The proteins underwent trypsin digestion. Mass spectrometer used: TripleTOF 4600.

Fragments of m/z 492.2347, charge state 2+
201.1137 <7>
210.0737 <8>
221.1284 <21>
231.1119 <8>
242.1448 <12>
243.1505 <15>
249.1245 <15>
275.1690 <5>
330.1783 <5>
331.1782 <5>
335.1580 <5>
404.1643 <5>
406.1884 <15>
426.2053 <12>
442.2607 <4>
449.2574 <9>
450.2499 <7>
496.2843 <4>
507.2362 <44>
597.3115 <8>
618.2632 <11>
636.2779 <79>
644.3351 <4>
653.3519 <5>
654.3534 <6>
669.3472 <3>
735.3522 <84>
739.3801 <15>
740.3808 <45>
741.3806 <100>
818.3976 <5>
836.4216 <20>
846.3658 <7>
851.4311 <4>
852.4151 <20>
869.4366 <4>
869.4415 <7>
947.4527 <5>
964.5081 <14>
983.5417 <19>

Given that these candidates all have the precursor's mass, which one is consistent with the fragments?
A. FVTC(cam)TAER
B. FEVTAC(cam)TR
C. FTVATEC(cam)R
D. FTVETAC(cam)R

Answer: D

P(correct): 0.99
Assigned peaks: 406.1884 [y3] | 507.2362 [y4] | 636.2779 [y5] | 735.3522 [y6] | 249.1245 [b2] | 618.2632 [y5-H2O] | 231.1119 [b2-H2O] | 221.1284 [a2]